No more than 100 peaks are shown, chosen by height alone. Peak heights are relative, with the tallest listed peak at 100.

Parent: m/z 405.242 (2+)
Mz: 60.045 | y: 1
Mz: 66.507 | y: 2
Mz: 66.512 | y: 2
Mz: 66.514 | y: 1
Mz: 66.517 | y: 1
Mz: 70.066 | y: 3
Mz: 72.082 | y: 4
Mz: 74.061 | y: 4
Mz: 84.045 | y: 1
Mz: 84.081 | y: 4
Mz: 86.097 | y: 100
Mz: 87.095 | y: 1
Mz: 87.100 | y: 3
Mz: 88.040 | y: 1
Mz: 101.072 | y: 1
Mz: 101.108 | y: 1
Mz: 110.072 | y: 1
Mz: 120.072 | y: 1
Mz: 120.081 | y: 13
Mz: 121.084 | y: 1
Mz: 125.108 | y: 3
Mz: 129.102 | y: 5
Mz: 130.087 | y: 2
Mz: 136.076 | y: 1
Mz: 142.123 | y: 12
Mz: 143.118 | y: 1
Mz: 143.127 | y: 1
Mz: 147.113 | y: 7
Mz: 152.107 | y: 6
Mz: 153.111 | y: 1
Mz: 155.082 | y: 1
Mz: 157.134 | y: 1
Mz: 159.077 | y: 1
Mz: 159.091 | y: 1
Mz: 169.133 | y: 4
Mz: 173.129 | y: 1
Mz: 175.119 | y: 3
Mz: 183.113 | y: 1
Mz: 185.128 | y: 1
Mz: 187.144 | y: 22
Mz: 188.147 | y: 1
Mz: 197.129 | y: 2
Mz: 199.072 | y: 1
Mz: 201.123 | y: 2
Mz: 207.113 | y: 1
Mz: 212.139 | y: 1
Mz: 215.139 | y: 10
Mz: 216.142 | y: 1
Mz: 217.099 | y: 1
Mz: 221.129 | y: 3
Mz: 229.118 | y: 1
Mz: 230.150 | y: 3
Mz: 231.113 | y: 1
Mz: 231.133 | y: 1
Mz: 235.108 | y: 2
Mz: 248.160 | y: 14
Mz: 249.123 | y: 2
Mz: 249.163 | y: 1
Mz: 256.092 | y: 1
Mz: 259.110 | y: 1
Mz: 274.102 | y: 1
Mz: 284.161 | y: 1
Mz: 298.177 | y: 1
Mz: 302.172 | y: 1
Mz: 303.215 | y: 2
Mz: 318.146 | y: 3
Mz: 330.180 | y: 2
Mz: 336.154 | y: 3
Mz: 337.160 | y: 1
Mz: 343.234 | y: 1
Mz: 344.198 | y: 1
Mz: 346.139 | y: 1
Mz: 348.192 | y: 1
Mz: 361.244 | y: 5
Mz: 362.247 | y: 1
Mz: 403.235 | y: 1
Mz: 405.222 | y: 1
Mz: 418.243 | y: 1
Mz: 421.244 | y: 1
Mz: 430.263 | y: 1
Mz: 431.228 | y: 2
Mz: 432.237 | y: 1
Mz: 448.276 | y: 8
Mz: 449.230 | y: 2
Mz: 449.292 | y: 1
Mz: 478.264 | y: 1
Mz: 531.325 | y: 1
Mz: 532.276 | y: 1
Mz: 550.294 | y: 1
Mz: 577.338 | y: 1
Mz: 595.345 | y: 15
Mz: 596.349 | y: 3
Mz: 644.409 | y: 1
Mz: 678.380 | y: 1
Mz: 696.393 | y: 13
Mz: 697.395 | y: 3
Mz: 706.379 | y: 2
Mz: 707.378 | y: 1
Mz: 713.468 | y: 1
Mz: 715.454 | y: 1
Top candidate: LTFSLTK
Confidence: almost certain, 99%
Modifications: none; Chemical formula: C38H64N8O11; Theoretical neutral mass: 808.4695 Da; Explained intensity: 82%; Cleavages seen: 6 of 6; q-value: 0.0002; From protein: Dipeptidyl-peptidase (MXAN_3774, Q1D5W7); Stretches of unproven order: none
Annotation: imm. L/I = 86.097 | a2 = 187.144 | y5 = 595.345 | y2 = 248.160 | y6 = 696.393 | imm. F = 120.081 | b2 = 215.139 | y4 = 448.276 | y1 = 147.113 | y1-H2O = 129.102 | y3 = 361.244 | imm. K-NH3 = 84.081 | imm. T = 74.061 | imm. L/I iso1 = 87.100 | y6 iso1 = 697.395 | y2-H2O = 230.150 | y5 iso1 = 596.349 | int(TF-CO) = 221.129 | int(TFS) = 336.154 | int(TFS-H2O) = 318.146 | b4-H2O = 431.228 | int(FS) = 235.108 | b2-H2O = 197.129 | y1-NH3 = 130.087 | int(SL) = 201.123 | int(TF) = 249.123 | int(FSL-H2O) = 330.180 | y5-H2O = 577.338 | a2 iso1 = 188.147 | y6-H2O = 678.380 | int(TF-H2O) = 231.113 | imm. F iso1 = 121.084 | y2 iso1 = 249.163 | int(SLT) = 302.172 | y5(2+) = 298.177 | int(FS-CO) = 207.113 | int(SLT-H2O) = 284.161 | y4-H2O = 430.263 | int(SL-CO) = 173.129 | b2 iso1 = 216.142 | y3 iso1 = 362.247 | int(SL-H2O) = 183.113 | b3-H2O = 344.198 | imm. S = 60.045 | int(FS-H2O) = 217.099 | int(TFS) iso1 = 337.160 | y3-H2O = 343.234 | int(FSL) = 348.192 | y2-NH3 = 231.133 | imm. K = 101.108

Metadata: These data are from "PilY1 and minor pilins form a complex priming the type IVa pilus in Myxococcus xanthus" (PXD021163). Species of origin: Myxococcus xanthus DK 1622. Recorded for this sample: strain: DK1622 derivative. The enzyme used for digestion was trypsin. Spectrometer: Q Exactive.